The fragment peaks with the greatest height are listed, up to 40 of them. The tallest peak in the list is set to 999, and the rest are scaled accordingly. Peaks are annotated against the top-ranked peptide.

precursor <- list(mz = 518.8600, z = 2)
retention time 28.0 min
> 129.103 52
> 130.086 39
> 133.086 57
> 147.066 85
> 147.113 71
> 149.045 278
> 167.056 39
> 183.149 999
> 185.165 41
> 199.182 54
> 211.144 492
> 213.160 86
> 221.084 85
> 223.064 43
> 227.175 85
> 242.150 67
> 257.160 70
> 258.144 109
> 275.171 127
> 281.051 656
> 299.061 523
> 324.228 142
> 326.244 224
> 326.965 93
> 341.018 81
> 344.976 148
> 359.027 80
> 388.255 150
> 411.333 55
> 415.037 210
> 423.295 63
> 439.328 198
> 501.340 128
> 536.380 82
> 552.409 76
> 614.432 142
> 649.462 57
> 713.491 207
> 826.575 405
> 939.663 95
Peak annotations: 147.113 -> y1 | 275.171 -> y2 | 388.255 -> y3 | 501.340 -> y4 | 713.491 -> y6 | 826.575 -> y7 | 939.663 -> y8 | 211.144 -> b2 | 324.228 -> b3 | 423.295 -> b4 | 536.380 -> b5 | 649.462 -> b6 | 129.103 -> y1-H2O | 130.086 -> y1-NH3 | 257.160 -> y2-H2O | 258.144 -> y2-NH3 | 183.149 -> a2 | 185.165 -> internal IV-CO | 199.182 -> internal II-CO | 213.160 -> internal IV | 227.175 -> internal II | 242.150 -> internal LQ | 326.244 -> internal IIV | 439.328 -> internal IIVL
Ranked matches:
1. PIIVLLLQK (0.99)
PTMs: none
Molecular formula: C51H93N11O11
Monoisotopic mass: 1035.7056 Da
Mass error: -0.2 ppm
Matched intensity: 60%
From protein: Unconventional myosin-Ig (Myo1g, Q5SUA5)
Residues: 717-725
Taxon: Mus musculus
Measured neutral mass: 1035.705 Da
Cleavage: one end was not made by the enzyme
Order taken from the database: none

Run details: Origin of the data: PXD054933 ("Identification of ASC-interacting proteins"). This sample is of Mus musculus origin. Sample conditions: material: bone marrow-derived macrophages; genotype: wild type; treatment: LPS plus ATP; dose: LPS 500 ng/mL, ATP 5 mM; extract: anti-ASC immunoprecipitation. Proteolysis was carried out with trypsin. Instrument: Q Exactive HF (fragmentation by HCD).